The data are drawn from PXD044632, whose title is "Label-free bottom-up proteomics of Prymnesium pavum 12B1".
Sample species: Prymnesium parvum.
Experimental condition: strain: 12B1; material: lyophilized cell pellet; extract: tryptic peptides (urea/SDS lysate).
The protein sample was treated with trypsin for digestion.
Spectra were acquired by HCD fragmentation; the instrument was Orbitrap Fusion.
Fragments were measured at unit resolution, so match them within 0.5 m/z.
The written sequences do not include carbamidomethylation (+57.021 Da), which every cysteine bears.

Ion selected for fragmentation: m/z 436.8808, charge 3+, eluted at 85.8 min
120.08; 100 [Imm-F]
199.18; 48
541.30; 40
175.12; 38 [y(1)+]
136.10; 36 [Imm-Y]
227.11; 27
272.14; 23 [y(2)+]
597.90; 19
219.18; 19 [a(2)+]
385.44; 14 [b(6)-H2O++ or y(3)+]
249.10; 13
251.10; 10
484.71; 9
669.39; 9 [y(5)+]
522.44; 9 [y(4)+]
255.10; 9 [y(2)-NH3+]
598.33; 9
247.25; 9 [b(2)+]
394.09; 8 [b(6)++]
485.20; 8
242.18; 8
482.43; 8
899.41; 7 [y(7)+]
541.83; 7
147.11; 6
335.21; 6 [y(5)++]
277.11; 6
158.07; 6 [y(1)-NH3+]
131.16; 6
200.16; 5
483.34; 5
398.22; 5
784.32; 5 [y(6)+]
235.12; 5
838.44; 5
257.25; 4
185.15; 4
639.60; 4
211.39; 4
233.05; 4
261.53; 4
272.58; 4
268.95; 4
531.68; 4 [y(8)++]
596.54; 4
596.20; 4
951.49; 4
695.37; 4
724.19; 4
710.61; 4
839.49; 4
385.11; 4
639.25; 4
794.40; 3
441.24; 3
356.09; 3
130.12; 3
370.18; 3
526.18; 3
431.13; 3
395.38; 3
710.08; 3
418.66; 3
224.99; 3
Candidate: FVYDDFHLPR
Est. probability: 0.99
Mods: none
Molecular formula: C63H85N15O16
Precursor error: -7.1 ppm
Bonds covered: 7 of 9
Protein match: VCBS repeat-containing protein (AB1Y20_021665, A0AB34JKC1)
Protein's organism: Prymnesium parvum
Precursor neutral mass: 1307.621 Da